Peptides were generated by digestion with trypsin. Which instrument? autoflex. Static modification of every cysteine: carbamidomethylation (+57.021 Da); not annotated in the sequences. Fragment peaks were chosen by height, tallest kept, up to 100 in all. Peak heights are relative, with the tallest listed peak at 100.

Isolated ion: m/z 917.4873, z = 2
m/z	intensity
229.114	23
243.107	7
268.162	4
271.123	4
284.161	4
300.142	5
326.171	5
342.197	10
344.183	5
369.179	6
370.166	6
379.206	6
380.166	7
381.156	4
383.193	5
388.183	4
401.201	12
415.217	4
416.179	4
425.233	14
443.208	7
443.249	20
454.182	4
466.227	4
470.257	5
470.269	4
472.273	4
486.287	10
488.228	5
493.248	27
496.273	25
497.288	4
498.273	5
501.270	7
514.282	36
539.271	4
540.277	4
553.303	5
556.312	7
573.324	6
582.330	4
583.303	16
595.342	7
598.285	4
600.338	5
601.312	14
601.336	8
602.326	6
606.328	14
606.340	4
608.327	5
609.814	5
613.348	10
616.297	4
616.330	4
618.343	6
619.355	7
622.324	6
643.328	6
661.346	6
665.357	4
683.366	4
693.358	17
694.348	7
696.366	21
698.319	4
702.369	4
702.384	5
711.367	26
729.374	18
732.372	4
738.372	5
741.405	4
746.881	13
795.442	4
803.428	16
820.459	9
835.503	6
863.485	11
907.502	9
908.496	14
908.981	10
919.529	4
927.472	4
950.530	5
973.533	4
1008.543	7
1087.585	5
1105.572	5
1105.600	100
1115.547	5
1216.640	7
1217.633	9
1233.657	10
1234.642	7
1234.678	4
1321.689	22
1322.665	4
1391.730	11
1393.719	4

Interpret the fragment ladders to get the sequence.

Precursor: m/z 917.4873; charge: 2+; neutral mass: 1832.960 Da.

y ladder, read from the C-terminal end, beginning with water plus a proton (19.018):
y2 243.107: +224.089 = a gap that fits H + S (order open)
y3 380.166: +137.059 = H
y4 493.248: +113.082 = L/I
y5 606.340: +113.092 = L/I
y7 820.459: +214.119 = a gap that fits L/I + T (order open)
y8 907.502: +87.043 = S
y9 1008.543: +101.041 = T
y10 1105.600: +97.057 = P
y11 1233.657: +128.057 = Q
y13 1391.730: +158.073 = a gap that fits A + S, or G + T (order open)
Remainder from the last y ion to MH+: 442.24 = an open gap

b ladder, starting at 1.007 for a proton, read from the N-terminus:
b2 229.114: +228.107 = a gap that fits D + L/I, or E + V, or M + P (order open)
b3 342.197: +113.083 = L/I
b4 443.249: +101.052 = T
b5 514.282: +71.033 = A
b6 601.312: +87.030 = S
b7 729.374: +128.062 = Q
b9 927.472: +198.098 = a gap that fits P + T (order open)
b11 1115.547: +188.075 = a gap that fits G + M, or S + T (order open)

From b 1115.547, y 820.459 and the neutral mass: 101.03 = T
From b 1115.547, y 606.340 and the neutral mass: 113.09 = L/I

These singly charged ions give only part of the sequence: {228.107}LTASQPTSTLLLH{224.089}. Any L could be I.

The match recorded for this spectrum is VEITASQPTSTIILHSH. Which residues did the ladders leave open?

- VE: calculated 228.111, observed 228.107
- SH: calculated 224.091, observed 224.089
Its calculated mass is 1832.963 Da, and the precursor gives 1832.960.

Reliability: 0.99
Peak labels:
y2	243.107
y3	380.166
y4	493.248
y5	606.340
y7	820.459
y8	907.502
y9	1008.543
y10	1105.600
y10++	553.303
y11	1233.657
y13	1391.730
y13++	696.366
y14++	746.881
y15++	803.428
b2	229.114
b3	342.197
b4	443.249
b5	514.282
b6	601.312
b7	729.374
b9	927.472
b11	1115.547
y10-H2O	1087.585
y11-NH3	1216.640
y11-H2O++	608.327
y14-NH3++	738.372
b4-H2O	425.233
b5-H2O	496.273
b6-H2O	583.303
b7-H2O	711.367
a5	486.287
a6	573.324
p-H2O++	908.496
p-NH3++	908.981
int. TASQ	388.183
int. EITA	415.217
int. PTSTII	613.348
y11-NH3 13C	1217.633